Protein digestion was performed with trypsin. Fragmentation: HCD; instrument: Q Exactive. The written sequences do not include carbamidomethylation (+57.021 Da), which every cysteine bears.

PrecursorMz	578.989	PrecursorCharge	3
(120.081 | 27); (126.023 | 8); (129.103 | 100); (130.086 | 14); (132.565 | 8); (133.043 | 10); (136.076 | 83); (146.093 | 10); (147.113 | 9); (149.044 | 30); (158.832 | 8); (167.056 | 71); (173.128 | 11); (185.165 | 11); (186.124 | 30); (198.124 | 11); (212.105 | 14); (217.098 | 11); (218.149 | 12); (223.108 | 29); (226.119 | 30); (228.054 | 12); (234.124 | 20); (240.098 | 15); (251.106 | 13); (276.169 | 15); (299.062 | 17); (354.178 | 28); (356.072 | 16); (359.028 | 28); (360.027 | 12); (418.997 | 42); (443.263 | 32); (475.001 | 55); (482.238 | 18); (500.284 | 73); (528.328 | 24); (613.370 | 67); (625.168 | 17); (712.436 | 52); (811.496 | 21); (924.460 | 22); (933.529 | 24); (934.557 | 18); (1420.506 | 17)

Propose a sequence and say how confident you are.
GKPQQQEQVVLGPQAK
Assignment confidence: 0.99

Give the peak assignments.
129.103 (y_1-H2O), 130.086 (y_1-NH3), 147.113 (y_1), 186.124 (b_2), 218.149 (y_2), 354.178 (internal PQQ), 443.263 (y_4), 482.238 (internal PQQQ), 500.284 (y_5), 613.370 (y_6), 712.436 (y_7), 811.496 (y_8), 924.460 (b_8)

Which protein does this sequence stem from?
Small subunit ribosomal protein 14 (RRG08_001298, A0AAE1B437), residues 6 to 21.

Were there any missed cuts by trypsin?
There are none.